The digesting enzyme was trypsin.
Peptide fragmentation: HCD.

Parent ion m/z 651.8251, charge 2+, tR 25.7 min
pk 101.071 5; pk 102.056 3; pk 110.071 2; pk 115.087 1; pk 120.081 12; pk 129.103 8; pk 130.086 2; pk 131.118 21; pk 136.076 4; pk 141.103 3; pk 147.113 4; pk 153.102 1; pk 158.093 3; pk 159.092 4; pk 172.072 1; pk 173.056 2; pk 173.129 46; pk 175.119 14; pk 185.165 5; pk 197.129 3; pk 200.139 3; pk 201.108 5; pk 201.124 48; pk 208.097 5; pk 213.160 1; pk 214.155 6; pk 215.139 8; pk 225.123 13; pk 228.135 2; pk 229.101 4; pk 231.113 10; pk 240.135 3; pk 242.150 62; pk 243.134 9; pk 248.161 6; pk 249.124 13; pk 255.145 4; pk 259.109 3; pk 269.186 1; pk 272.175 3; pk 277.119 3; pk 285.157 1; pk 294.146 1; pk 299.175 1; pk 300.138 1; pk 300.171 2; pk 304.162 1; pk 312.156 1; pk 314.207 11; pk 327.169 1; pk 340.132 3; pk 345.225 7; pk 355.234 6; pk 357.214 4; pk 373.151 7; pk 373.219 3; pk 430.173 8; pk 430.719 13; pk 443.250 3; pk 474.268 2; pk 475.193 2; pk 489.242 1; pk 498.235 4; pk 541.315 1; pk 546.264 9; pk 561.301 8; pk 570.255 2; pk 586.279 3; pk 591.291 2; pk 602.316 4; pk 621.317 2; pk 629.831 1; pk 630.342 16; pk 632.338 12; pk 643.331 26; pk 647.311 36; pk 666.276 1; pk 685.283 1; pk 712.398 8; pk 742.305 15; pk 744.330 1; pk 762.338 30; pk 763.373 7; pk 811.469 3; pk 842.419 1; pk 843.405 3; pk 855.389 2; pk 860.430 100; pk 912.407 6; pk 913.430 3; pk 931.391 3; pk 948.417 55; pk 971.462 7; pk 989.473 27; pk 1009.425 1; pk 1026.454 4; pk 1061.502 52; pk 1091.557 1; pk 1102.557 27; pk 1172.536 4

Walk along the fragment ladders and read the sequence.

From precursor m/z 651.8251 and charge 2+, the neutral mass comes to 1301.636 Da.

y ladder as read from the C-terminus, with water plus a proton (19.018) as the base:
y1 175.119: +156.101 = R
y2 304.162: +129.043 = E
y4 489.242: +185.080 = possibly A + N, or G + Q (order not shown)
y5 546.264: +57.022 = G
y6 647.311: +101.047 = T
y7 762.338: +115.027 = D
y8 948.417: +186.079 = W
y9 1061.502: +113.085 = L/I
Subtract the last y ion from the whole peptide (MH+): 241.14 = possibly L/I + Q (order not shown)

Take a proton (1.007) as the start and read the b series from the N-terminus:
b2 242.150: +241.143 = possibly L/I + Q (order not shown)
b3 355.234: +113.084 = L/I
b4 541.315: +186.081 = W

Reading, N- to C-terminus: {241.143}LWDTG{185.080}ER (unresolved stretches are given as masses). L = Leu or Ile.

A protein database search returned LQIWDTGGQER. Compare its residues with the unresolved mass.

The gap of 241.143 is LQ, calculated 241.143.
The gap of 185.080 is GQ, calculated 185.080.
The whole peptide comes to 1301.636 Da, against 1301.636 measured.

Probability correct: 99%
Assignments:
y1: 175.119
y2: 304.162
y4: 489.242
y5: 546.264
y6: 647.311
y7: 762.338
y8: 948.417
y9: 1061.502
b2: 242.150
b3: 355.234
b4: 541.315
y1-NH3: 158.093
y7-H2O: 744.330
y8-NH3: 931.391
y10-NH3: 1172.536
y10-H2O^2: 586.279
b2-NH3: 225.123
a2: 214.155
immonium Q: 101.071
immonium E: 102.056
immonium W: 159.092